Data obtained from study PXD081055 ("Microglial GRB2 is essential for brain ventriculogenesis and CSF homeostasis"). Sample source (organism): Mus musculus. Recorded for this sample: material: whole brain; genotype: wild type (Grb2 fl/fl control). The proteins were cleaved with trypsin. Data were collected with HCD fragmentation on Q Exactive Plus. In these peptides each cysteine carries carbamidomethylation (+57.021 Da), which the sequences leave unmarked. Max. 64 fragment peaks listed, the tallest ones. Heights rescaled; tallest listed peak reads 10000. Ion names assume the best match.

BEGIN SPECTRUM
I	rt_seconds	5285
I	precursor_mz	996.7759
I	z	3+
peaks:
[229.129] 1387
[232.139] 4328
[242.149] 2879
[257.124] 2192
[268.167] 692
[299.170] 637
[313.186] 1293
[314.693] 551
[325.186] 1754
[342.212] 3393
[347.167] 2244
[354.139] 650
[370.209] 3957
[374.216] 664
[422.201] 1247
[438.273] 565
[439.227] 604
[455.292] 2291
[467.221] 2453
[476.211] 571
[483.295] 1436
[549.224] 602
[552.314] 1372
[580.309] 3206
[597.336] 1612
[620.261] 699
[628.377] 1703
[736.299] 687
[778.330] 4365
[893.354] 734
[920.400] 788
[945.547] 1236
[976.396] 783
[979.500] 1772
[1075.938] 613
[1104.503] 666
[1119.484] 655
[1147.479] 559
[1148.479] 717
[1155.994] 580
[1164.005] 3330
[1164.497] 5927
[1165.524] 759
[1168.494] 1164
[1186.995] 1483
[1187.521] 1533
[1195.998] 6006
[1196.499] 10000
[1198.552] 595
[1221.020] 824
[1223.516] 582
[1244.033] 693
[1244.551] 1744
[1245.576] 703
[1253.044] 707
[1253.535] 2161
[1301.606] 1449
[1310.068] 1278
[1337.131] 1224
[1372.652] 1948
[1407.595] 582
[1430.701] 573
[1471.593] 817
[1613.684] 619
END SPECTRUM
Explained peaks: 232.139 (y2+), 242.149 (b3+), 257.124 (internal GAGA), 299.170 (b4+), 313.186 (internal AGAL), 325.186 (internal LNP), 342.212 (a5+), 347.167 (y3+), 370.209 (b5+), 476.211 (internal PGSYA), 483.295 (b6+), 549.224 (y5+), 580.309 (b7-NH3+), 597.336 (b7+), 620.261 (y6+), 736.299 (y14++), 778.330 (y8+), 893.354 (y9+), 976.396 (y10-CH4SO+), 1147.479 (y22++), 1168.494 (y11+), 1186.995 (y23-H2O++), 1195.998 (y23++), 1196.499 (y23++ isotope), 1407.595 (y14-CH4SO+), 1471.593 (y14+)
Peptide candidates:
1. LGAGALNPGSYASLEDTSDKM(+15.99)DGTASDDGR at M+1, probability 85%
Elemental formula: C120H191N35O52S
Source protein: CLIP-associating protein 2 (Clasp2, Q8BRT1)
Location: 401-430
Organism: Mus musculus